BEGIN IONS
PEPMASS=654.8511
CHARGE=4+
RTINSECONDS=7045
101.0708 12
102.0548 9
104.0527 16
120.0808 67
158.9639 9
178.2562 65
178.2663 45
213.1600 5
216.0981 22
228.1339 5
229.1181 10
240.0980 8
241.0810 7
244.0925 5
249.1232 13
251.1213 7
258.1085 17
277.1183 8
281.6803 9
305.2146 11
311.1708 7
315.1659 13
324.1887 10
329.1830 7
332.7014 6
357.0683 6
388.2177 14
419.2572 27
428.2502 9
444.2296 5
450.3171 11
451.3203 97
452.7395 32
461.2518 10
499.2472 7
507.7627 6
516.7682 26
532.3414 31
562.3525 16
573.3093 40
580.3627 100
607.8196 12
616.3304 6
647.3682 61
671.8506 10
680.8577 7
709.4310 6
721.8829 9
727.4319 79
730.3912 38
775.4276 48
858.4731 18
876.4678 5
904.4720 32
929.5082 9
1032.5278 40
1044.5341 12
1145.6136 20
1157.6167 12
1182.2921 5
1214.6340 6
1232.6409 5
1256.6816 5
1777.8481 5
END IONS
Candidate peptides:
- (tmtpro)-NLDQEQLSQVLDAMFEK(tmtpro), probability 99%
Modified residues: a TMTpro tag on the N-terminus and a TMTpro tag on K17; Mass error: -0.3 ppm; Bonds covered: 16 of 16; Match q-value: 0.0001; Protein match: cAMP-dependent protein kinase type II-alpha regulatory subunit (Prkar2a, P12367); Protein positions: 139-155; Species: Mus musculus
Peak labels: y1 (451.3203), y2 (580.3627), y3 (727.4319), y4 (858.4731), y5 (929.5082), y6 (1044.5341), y7 (1157.6167), y8 (1256.6816), b1 (419.2572), b2 (532.3414), b3 (647.3682), b4 (775.4276), b5 (904.4720), b6 (1032.5278), b7 (1145.6136), b8 (1232.6409), y2-H2O (562.3525), y2-H2O++ (281.6803), b8-H2O (1214.6340), internal VL (213.1600), internal SQ (216.0981), internal QV (228.1339), internal LD (229.1181), internal QE-H2O (240.0980), internal DQ (244.0925), internal FE-CO (249.1232), internal QE (258.1085), internal FE (277.1183), internal QLS-H2O (311.1708), internal SQV (315.1659), internal QLS (329.1830), internal LSQV (428.2502), internal QEQL (499.2472), immonium Q (101.0708), immonium E (102.0548), immonium M (104.0527), immonium F (120.0808), tag ion (305.2146)

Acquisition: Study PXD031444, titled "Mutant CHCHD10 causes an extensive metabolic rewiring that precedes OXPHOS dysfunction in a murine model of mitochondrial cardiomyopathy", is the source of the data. In terms of species, the sample is from Mus musculus. Recorded for this sample: material: heart. For digestion, trypsin was used. Precursors were fragmented using HCD; instrument: Orbitrap Fusion Lumos.